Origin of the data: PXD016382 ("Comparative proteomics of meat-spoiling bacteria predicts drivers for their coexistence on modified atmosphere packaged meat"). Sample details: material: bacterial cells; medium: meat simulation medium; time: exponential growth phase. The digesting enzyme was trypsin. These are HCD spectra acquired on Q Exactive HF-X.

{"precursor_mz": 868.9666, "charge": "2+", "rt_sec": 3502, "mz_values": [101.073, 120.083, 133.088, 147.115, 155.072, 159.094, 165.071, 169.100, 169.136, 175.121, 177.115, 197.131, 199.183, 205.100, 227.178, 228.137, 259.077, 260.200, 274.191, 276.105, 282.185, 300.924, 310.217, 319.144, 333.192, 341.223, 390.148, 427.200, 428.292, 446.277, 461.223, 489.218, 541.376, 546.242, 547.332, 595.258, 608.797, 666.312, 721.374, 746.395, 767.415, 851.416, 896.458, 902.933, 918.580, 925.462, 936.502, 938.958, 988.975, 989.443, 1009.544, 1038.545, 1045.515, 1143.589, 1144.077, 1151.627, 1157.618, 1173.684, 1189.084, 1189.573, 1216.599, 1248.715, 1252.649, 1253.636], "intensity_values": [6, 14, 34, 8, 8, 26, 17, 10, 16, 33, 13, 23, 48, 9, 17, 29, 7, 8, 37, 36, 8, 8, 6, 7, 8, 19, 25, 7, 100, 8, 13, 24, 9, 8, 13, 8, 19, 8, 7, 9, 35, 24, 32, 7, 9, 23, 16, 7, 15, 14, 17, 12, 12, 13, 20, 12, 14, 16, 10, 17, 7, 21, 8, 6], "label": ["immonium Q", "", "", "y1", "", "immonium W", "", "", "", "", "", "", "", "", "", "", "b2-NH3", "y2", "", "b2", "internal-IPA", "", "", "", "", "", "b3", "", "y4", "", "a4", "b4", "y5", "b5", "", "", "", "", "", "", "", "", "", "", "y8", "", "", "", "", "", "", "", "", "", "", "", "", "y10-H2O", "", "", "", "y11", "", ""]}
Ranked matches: {"M(ox)QNVGW(ox)AYTLIPAIK": "75%", "anything else": "25%"}
Neutral mass: 1735.919 Da